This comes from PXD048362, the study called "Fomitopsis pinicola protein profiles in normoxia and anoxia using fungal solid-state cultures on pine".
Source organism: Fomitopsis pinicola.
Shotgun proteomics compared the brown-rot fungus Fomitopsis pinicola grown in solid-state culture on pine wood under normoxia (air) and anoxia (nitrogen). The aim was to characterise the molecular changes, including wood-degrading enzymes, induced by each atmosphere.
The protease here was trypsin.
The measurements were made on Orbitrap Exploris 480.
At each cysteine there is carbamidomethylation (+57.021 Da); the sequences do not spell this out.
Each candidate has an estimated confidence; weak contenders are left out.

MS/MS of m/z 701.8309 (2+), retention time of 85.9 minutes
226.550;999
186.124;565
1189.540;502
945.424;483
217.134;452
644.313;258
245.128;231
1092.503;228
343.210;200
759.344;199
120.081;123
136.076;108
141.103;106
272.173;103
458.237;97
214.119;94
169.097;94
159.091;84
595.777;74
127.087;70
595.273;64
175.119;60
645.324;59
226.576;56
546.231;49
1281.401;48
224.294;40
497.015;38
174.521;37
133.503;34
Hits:
1) NVPFWDWDAPR - 0.99
Modifications: none; Formula: C67H87N17O17; Calculated mass: 1401.6466 Da; Error: +0.5 ppm; Share of listed intensity explained: 73%; Backbone bonds with an ion: 9 of 10; From protein: Isocitrate lyase (DAEQUDRAFT_698449, A0A165LMX5)
Peak identities: 186.12 [a2], 1189.54 [y9], 945.42 [b7], 217.13 [internal PF-CO], 644.31 [b5], 245.13 [internal PF], 1092.50 [y8], 343.21 [y3], 759.34 [b6], 120.08 [F immonium], 141.10 [internal AP-CO], 272.17 [y2], 458.24 [b4], 214.12 [b2], 169.10 [internal AP], 159.09 [W immonium], 595.78 [y9²⁺ isotope], 595.27 [y9²⁺], 175.12 [y1], 546.23 [internal PFWD]